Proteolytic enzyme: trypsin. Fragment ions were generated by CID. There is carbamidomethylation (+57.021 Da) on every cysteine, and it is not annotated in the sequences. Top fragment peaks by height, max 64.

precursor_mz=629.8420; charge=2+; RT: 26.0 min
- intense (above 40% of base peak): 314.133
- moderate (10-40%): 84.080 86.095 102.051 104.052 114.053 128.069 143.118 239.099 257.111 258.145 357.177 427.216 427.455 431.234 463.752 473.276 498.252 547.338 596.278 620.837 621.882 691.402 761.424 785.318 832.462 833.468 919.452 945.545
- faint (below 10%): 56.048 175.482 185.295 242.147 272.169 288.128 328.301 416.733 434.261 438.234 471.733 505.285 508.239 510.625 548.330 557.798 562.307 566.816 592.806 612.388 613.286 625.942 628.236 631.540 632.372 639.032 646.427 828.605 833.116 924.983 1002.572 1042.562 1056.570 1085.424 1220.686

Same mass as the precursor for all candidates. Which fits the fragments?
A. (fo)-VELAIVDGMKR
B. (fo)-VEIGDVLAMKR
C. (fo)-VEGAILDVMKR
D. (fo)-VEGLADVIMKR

Choice D ((fo)-VEGLADVIMKR).

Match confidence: fairly high, 90%
Fragment assignments: 314.133 = b3+, 104.052 = M immonium, 833.468 = y7+ iso1, 832.462 = y7+, 257.111 = b2+, 427.216 = b4+, 498.252 = b5+, 547.338 = y4+, 84.080 = K-NH3 immonium, 239.099 = b2-H2O+, 473.276 = y8++, 86.095 = L/I immonium, 620.837 = precursor-H2O++, 128.069 = b1+, 761.424 = y6+, 945.545 = y8+, 357.177 = internal GLAD, 434.261 = y3+, 1002.572 = y9+, 613.286 = b6+, 557.798 = y10-NH3++, 416.733 = y7++, 242.147 = internal GLA